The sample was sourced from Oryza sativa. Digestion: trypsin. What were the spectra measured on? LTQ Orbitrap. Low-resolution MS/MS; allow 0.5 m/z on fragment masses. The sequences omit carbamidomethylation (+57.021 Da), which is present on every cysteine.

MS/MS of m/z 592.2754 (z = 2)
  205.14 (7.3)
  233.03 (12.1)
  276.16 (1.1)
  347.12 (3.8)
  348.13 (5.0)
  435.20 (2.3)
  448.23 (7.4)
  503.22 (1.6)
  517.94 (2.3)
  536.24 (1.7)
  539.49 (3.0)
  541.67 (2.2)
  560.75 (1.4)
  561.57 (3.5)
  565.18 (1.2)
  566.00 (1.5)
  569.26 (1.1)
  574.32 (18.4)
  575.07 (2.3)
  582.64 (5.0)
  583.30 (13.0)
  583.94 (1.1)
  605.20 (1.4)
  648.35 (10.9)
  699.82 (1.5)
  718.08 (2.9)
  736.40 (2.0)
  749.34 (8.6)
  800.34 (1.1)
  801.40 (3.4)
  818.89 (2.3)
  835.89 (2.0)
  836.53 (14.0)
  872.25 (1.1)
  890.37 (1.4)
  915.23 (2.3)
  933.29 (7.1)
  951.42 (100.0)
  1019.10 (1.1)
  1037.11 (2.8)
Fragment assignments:
y2 +EK	276.16
y3 +A	347.12
y4 +T	448.23
y6 +SL	648.35
y7 +T	749.34
y8 +S	836.53
y9 +D	951.42
y10(2+) +M	541.67
b2 +TM	233.03
b3 +D	348.13
b4 +S	435.20
b5 +T	536.24
b7 +SL	736.40
y9-18	933.29
a2	205.14
parent-18(2+)	583.30
Likeliest peptide: TMDSTSLTAEK
P(correct): 0.99
Calculated monoisotopic mass: 1182.5438 Da
Precursor mass error: -6.4 ppm
Matched intensity: 75%
Backbone bonds with an ion: 8 of 10
Residues whose order the peaks leave open: S6-L7, E10-K11